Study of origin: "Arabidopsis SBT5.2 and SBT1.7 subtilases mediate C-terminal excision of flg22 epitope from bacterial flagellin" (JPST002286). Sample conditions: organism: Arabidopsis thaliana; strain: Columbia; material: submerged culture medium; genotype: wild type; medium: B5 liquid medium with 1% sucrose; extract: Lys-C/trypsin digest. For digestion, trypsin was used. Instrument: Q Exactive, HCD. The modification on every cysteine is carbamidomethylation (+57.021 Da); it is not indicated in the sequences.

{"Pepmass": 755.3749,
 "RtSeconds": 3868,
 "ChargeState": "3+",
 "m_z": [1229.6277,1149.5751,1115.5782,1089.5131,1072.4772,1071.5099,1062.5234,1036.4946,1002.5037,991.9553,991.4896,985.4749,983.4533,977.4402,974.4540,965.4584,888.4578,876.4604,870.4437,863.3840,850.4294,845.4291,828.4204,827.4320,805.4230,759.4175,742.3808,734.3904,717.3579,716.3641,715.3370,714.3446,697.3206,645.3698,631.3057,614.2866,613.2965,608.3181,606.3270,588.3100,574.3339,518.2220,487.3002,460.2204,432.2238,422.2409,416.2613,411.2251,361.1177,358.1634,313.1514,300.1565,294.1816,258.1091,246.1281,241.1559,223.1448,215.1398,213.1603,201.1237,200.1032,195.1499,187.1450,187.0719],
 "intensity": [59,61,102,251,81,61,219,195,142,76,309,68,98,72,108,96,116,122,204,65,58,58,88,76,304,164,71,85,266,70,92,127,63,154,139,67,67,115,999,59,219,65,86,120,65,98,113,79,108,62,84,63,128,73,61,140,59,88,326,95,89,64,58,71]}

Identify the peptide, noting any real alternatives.
TSNSQLTLEDIADAAQPSGAFK
Match confidence: 99%

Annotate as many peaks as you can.
y2 +FK at 294.1816, y4 +GA at 422.2409, y6 +PS at 606.3270, y7 +Q at 734.3904, y8 +A at 805.4230, y9 +A at 876.4604, y10 +D at 991.4896, y11 +A at 1062.5234, y12++ +I at 588.3100, b5 at 518.2220, b6 +L at 631.3057, b8 +TL at 845.4291, b10 +ED at 1089.5131, y7-NH3 at 717.3579, y10-NH3 at 974.4540, b6-H2O at 613.2965, b6-NH3 at 614.2866, b7-H2O at 714.3446, b8-H2O at 827.4320, b8-NH3 at 828.4204, b10-H2O at 1071.5099, b10-NH3 at 1072.4772, int. AD at 187.0719, int. LT-CO at 187.1450, int. AQ at 200.1032, int. LT at 215.1398, int. ADA at 258.1091, int. DIA at 300.1565, int. QPS at 313.1514, int. LED at 358.1634, int. PSGAF at 460.2204

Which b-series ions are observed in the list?
b5, b6, b8 and b10.

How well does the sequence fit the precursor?
m/z (calc) = 755.3729; error = +2.7 ppm.

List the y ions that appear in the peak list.
y2, y4, y6, y7, y8, y9, y10, y11 and y12.